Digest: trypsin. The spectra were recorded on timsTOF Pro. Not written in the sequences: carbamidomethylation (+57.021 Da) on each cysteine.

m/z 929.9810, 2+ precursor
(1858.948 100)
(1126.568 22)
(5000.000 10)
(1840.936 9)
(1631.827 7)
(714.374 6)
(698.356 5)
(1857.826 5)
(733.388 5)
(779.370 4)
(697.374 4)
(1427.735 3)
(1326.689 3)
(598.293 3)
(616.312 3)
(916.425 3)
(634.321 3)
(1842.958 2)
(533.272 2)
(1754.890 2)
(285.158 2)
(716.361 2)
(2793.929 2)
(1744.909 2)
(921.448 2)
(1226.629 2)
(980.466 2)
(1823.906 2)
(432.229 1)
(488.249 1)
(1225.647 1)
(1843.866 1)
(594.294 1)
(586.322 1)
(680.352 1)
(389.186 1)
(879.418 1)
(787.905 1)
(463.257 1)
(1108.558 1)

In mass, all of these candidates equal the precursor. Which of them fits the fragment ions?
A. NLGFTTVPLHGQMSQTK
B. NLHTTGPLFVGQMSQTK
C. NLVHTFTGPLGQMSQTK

A - NLGFTTVPLHGQMSQTK.

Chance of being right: 99%
Peaks accounted for:
463.257  y4
594.294  y5
779.370  y7
916.425  y8
1126.568  y10
1225.647  y11
1326.689  y12
1427.735  y13
714.374  y13^2+
787.905  y14^2+
1631.827  y15
1744.909  y16
285.158  b3
432.229  b4
533.272  b5
634.321  b6
733.388  b7
1108.558  y10-H2O
616.312  b6-H2O
716.361  b7-NH3
1858.948  p